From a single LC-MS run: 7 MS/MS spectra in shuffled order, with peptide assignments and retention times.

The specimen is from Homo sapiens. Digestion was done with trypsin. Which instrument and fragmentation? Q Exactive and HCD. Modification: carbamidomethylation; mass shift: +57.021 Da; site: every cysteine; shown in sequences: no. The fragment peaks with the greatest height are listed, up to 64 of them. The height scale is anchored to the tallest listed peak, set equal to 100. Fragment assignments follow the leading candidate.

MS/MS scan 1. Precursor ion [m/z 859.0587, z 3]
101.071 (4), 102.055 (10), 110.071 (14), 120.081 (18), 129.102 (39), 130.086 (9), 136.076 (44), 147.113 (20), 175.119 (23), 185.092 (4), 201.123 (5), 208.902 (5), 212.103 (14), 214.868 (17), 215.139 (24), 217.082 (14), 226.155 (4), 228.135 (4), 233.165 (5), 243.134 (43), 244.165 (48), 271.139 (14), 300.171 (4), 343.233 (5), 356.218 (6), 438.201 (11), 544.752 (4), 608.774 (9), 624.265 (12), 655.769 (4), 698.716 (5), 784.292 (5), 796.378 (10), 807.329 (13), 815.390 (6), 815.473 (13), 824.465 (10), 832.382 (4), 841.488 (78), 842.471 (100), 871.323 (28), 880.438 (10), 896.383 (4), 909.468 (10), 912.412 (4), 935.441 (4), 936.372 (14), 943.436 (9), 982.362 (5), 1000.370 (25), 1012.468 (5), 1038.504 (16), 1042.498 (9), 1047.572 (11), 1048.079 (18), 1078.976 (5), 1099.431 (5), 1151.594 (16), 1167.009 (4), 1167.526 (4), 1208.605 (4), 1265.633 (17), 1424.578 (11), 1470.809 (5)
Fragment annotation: 147.11 y1, 438.20 y4, 624.27 y6, 784.29 y7, 871.32 y8, 1000.37 y9, 1099.43 y10, 655.77 y12 2+, 1424.58 y14, 1167.01 y21 2+, 243.13 b2, 356.22 b3, 909.47 b7, 1038.50 b8, 1151.59 b9, 1208.61 b10, 1265.63 b11, 129.10 y1-H2O, 130.09 y1-NH3, 807.33 y8-CH4SO, 936.37 y9-CH4SO, 982.36 y9-H2O, 215.14 a2, 212.10 GGP internal, 228.14 IGG internal, 102.06 imm(E), 110.07 imm(H)
Putative peptide: IEIWVMHEIGGPNVESCGEGSM(+15.99)K, 0.99
Elution time: 51.4 minutes

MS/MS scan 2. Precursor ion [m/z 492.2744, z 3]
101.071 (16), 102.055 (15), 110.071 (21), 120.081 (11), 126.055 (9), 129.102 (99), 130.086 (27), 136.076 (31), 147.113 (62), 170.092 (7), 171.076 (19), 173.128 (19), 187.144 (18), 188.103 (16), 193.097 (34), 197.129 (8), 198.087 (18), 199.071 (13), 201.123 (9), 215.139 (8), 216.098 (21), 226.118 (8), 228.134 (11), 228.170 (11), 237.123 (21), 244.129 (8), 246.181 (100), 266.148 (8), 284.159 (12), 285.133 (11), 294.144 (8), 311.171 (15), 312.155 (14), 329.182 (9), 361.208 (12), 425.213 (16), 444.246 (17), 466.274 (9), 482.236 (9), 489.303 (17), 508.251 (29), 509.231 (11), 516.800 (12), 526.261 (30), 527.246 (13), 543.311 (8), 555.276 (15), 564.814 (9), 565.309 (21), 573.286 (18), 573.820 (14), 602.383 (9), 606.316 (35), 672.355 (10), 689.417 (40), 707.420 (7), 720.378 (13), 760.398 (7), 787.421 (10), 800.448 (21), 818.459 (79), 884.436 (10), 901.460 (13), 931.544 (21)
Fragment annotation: 147.11 y1, 246.18 y2, 361.21 y3, 489.30 y4, 602.38 y5, 689.42 y6, 818.46 y7, 931.54 y8, 466.27 y8 2+, 516.80 y9 2+, 573.82 y10 2+, 216.10 b2, 329.18 b3, 129.10 y1-H2O, 130.09 y1-NH3, 228.17 y2-H2O, 800.45 y7-H2O, 564.81 y10-H2O 2+, 565.31 y10-NH3 2+, 198.09 b2-H2O, 199.07 b2-NH3, 311.17 b3-H2O, 312.16 b3-NH3, 425.21 b4-H2O, 526.26 b5-H2O, 527.25 b5-NH3, 606.32 b11-H2O 2+, 101.07 a1, 188.10 a2, 173.13 SI-CO internal, 187.14 TI-CO internal, 197.13 TI-H2O internal, 201.12 SI internal, 215.14 TI internal, 228.13 IN internal, 244.13 KD internal, 444.25 SLKD internal, 102.06 imm(E)
Putative peptide: QSINTIESLKDVK, 0.99
Elution time: 29.8 minutes

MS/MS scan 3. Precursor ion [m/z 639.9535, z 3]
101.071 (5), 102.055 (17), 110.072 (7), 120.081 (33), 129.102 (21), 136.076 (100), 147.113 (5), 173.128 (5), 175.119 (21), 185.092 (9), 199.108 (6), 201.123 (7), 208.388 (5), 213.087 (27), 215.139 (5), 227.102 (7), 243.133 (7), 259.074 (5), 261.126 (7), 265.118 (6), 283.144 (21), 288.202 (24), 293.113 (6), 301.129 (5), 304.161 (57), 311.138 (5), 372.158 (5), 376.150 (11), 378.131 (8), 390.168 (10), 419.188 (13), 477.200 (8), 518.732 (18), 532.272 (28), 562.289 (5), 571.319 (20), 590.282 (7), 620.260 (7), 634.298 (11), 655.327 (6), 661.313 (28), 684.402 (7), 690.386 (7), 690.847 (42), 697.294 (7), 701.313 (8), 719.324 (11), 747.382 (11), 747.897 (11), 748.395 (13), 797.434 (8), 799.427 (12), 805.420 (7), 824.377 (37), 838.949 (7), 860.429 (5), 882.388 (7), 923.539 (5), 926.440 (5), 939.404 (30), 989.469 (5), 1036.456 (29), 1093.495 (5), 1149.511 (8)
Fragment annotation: 175.12 y1, 304.16 y2, 419.19 y3, 532.27 y4, 661.31 y5, 824.38 y6, 939.40 y7, 1036.46 y8, 518.73 y8 2+, 201.12 b2, 477.20 b4, 590.28 b5, 719.32 b6, 882.39 b7, 655.33 b6-CH4SO, 701.31 b6-H2O, 173.13 a2, 562.29 a5, 185.09 PD-CO internal, 213.09 PD internal, 215.14 LE-CO internal, 243.13 LE internal, 261.13 M(+15.99)L internal, 265.12 EY-CO internal, 293.11 EY internal, 372.16 EM(+15.99)L-H2O internal, 376.15 YPD internal, 378.13 TEM(+15.99) internal, 390.17 EM(+15.99)L internal, 102.06 imm(E), 136.08 imm(Y)
Putative peptide: VTEM(+15.99)LEYPDYELDER, 0.99
Elution time: 42.6 minutes

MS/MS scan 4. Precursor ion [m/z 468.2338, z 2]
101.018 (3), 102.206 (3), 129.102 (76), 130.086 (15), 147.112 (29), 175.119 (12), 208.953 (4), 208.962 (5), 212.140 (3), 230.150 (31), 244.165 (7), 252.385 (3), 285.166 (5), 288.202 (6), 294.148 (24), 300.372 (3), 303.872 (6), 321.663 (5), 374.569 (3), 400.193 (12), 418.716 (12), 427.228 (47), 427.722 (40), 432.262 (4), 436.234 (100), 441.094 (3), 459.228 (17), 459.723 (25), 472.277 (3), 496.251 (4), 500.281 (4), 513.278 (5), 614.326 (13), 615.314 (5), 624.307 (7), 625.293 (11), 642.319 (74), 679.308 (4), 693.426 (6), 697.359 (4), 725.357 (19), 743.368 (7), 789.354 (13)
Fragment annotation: 147.11 y1, 294.15 y2, 285.17 b2, 400.19 b3, 513.28 b4, 642.32 b5, 321.66 b5 2+, 789.35 b6, 129.10 y1-H2O, 130.09 y1-NH3, 230.15 y2-CH4SO, 472.28 y4-CH4SO, 496.25 b4-NH3, 624.31 b5-H2O, 625.29 b5-NH3, 725.36 b6-CH4SO, 614.33 a5, 436.23 p-CH4SO 2+, 459.23 p-H2O 2+, 459.72 p-NH3 2+
Putative peptide: QRDLEM(+15.99)K, 0.99
Elution time: 1.8 minutes

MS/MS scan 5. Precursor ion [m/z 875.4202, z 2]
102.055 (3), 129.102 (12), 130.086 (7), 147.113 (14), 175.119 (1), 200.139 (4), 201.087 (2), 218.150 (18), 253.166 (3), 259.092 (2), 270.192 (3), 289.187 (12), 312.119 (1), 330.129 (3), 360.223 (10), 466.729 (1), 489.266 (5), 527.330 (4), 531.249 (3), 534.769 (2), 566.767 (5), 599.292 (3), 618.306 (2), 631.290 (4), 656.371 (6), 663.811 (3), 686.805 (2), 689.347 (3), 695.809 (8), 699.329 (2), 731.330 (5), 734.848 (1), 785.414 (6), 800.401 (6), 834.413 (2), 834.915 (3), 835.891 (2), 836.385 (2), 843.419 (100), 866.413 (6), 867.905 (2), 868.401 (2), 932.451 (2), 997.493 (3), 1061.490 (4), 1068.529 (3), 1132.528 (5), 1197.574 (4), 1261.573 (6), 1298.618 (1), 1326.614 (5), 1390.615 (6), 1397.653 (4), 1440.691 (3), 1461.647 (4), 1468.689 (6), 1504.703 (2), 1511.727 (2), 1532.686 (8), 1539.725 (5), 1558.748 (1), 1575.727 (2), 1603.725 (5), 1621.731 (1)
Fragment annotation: 147.11 y1, 218.15 y2, 289.19 y3, 360.22 y4, 489.27 y5, 618.31 y6, 689.35 y7, 270.19 b2, 527.33 b5, 656.37 b6, 785.41 b7, 932.45 b8, 466.73 b8 2+, 1061.49 b9, 531.25 b9 2+, 1132.53 b10, 566.77 b10 2+, 1261.57 b11, 631.29 b11 2+, 1390.62 b12, 695.81 b12 2+, 1461.65 b13, 731.33 b13 2+, 1532.69 b14, 1603.73 b15, 129.10 y1-H2O, 130.09 y1-NH3, 200.14 y2-H2O, 253.17 b2-NH3, 997.49 b9-CH4SO, 1068.53 b10-CH4SO, 1197.57 b11-CH4SO, 1326.61 b12-CH4SO, 686.81 b12-H2O 2+, 1397.65 b13-CH4SO, 1468.69 b14-CH4SO, 1539.73 b15-CH4SO, 1504.70 a14, 1575.73 a15, 843.42 p-CH4SO 2+, 866.41 p-H2O 2+, 201.09 EA internal, 259.09 EE internal, 312.12 EAE-H2O internal, 330.13 EAE internal, 102.06 imm(E)
Putative peptide: LRSAVEEM(+15.99)EAEEAAAK, 0.99
Elution time: 19.8 minutes

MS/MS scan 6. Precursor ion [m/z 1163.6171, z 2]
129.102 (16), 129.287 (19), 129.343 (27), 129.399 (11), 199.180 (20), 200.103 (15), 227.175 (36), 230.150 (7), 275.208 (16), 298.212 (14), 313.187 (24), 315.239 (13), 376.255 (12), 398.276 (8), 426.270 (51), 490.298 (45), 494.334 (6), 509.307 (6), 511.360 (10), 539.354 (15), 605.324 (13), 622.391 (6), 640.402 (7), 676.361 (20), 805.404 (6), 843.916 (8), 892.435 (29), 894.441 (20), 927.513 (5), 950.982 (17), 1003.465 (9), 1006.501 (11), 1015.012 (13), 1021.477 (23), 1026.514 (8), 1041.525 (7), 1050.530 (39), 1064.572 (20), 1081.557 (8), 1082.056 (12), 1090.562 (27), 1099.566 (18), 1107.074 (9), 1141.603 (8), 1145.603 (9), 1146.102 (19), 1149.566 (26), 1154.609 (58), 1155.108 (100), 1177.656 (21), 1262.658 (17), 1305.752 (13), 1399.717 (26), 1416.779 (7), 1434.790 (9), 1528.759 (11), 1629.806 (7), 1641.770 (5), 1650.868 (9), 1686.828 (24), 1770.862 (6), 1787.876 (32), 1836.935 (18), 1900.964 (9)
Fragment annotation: 275.21 y2, 376.26 y3, 490.30 y4, 605.32 y5, 676.36 y6, 805.40 y7, 892.44 y8, 1021.48 y9, 1149.57 y10, 1262.66 y11, 1399.72 y12, 1528.76 y13, 1629.81 y14, 1686.83 y15, 843.92 y15 2+, 1787.88 y16, 894.44 y16 2+, 1900.96 y17, 950.98 y17 2+, 1015.01 y18 2+, 1050.53 y19 2+, 1107.07 y20 2+, 227.18 b2, 298.21 b3, 426.27 b4, 539.35 b5, 640.40 b6, 927.51 b9, 1064.57 b10, 1177.66 b11, 1305.75 b12, 1434.79 b13, 1650.87 b15, 1836.94 b17, 1026.51 b19 2+, 1090.56 b20 2+, 129.10 y1-H2O, 1003.47 y9-H2O, 1770.86 y16-NH3, 1006.50 y18-NH3 2+, 1041.53 y19-H2O 2+, 622.39 b6-H2O, 1416.78 b13-H2O, 1081.56 b20-H2O 2+, 1082.06 b20-NH3 2+, 199.18 a2, 398.28 a4, 511.36 a5, 1154.61 p-H2O 2+, 1155.11 p-NH3 2+, 200.10 AQ internal, 230.15 TK internal, 313.19 LAQ internal
Putative peptide: ILAQITGTEHLKESEADNTKK, 0.99
Elution time: 21.8 minutes

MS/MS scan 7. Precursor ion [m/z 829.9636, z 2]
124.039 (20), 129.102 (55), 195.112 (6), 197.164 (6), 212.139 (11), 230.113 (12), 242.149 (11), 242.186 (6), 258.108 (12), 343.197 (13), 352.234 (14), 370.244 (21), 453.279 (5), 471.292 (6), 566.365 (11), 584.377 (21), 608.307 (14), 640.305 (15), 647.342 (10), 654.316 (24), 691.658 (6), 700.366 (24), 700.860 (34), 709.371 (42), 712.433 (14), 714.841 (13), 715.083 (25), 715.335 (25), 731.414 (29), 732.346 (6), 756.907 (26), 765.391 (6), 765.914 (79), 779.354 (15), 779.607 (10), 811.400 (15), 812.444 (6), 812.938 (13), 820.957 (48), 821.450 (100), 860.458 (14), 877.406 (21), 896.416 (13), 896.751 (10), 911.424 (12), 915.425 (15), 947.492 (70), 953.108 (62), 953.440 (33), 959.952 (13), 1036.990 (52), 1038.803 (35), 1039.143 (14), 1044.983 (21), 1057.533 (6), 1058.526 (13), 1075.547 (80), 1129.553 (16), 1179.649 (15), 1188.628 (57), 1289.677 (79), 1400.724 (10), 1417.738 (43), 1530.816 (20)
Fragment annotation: 731.41 y6, 860.46 y7, 947.49 y8, 1075.55 y9, 1188.63 y10, 1289.68 y11, 1417.74 y12, 709.37 y12 2+, 1530.82 y13, 765.91 y13 2+, 242.19 b2, 370.24 b3, 471.29 b4, 584.38 b5, 712.43 b6, 756.91 b13 2+, 129.10 y1-H2O, 1057.53 y9-H2O, 1058.53 y9-NH3, 700.37 y12-H2O 2+, 700.86 y12-NH3 2+, 352.23 b3-H2O, 453.28 b4-H2O, 566.37 b5-H2O, 820.96 p-H2O 2+, 821.45 p-NH3 2+, 230.11 QT internal, 242.15 LQ internal, 343.20 LQT internal
Putative peptide: KLQTLQSENSNLRK, 0.99
Elution time: 11.6 minutes